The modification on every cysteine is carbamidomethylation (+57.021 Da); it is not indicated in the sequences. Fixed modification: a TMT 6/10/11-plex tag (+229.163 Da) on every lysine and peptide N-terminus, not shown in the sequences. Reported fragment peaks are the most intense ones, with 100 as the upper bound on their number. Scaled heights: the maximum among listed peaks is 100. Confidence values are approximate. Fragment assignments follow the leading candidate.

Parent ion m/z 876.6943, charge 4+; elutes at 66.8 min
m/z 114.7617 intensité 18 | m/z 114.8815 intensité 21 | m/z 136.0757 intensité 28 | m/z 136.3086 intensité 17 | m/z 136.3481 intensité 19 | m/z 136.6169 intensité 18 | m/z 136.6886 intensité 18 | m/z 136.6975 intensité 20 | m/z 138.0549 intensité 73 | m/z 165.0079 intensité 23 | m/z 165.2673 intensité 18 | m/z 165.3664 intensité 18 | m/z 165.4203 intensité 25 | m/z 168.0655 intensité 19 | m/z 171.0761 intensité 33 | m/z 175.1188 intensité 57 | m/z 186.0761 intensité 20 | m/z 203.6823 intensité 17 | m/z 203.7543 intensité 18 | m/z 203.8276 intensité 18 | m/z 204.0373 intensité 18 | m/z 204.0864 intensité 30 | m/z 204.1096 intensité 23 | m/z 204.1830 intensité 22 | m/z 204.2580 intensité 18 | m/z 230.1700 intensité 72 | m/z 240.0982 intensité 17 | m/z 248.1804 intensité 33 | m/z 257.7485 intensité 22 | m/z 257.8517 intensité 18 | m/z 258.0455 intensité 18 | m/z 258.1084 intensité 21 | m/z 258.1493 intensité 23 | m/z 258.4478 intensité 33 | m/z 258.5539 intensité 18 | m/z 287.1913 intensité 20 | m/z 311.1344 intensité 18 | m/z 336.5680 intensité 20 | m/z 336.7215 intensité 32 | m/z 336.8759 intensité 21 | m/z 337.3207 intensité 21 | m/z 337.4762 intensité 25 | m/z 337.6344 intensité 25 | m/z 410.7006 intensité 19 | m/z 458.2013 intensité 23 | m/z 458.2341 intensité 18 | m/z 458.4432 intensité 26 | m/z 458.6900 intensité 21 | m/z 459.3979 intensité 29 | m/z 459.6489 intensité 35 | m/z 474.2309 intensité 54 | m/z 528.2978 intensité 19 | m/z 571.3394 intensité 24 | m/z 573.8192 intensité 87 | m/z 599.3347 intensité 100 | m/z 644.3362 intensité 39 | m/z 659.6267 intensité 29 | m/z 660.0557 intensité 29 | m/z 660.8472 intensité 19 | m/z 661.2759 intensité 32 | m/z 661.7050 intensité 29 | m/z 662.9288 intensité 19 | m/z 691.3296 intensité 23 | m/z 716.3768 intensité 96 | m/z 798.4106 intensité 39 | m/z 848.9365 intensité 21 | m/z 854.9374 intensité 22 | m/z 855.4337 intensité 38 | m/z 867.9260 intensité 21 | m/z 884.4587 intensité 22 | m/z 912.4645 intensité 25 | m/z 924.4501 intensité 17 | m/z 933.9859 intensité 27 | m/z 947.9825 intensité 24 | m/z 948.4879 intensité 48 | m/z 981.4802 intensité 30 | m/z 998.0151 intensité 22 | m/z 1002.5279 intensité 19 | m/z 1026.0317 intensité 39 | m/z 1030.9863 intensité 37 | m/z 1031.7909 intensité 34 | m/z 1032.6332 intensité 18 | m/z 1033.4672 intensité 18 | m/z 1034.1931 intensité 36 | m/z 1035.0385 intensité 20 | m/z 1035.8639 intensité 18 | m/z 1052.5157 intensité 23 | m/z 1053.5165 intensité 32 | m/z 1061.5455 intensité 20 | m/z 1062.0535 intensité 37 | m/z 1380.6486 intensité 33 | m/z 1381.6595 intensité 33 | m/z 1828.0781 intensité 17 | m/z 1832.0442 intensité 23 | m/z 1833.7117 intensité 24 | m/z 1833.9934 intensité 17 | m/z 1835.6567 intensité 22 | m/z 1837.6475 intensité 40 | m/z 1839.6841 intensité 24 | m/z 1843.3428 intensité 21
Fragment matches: 175.1188 y(1) +R, 474.2309 y(4) +P(+15.99)GE, 644.3362 y(6) +GL, 798.4106 y(8) +PG, 855.4337 y(9) +G, 287.1913 b(1) +G, 528.2978 b(4) +PSG, 599.3347 b(5) +A, 981.4802 b(9), 912.4645 b(16)++, 947.9825 b(17)++ +A, 1026.0317 b(19)++ +VG, 1061.5455 b(20)++ +A, 924.4501 y(10)-H2O, 1052.5157 y(12)-H2O, 571.3394 a(5), 240.0982 internal GEA-H2O, 258.1084 internal GEA, 230.1700 cleaved tag, 948.4879 b(17)++ iso1, 1062.0535 b(20)++ iso1
Proposed sequence: GPSGAP(+15.99)GPDGNKGEAGAVGAPGSAGASGPGGLP(+15.99)GER
Probability correct: 35%
Not ruled out: something else, 65%

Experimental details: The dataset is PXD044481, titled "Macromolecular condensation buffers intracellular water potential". Source organism: Mus musculus. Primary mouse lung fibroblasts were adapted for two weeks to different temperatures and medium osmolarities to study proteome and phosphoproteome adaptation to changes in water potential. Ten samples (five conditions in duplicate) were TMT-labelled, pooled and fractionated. Sample conditions: material: primary lung fibroblasts; tmt channels: control, hypoosmotic, hyperosmotic, low temperature, high temperature (duplicates) mixed in one run. Digestion was done with trypsin. Which instrument and fragmentation? Q Exactive and HCD.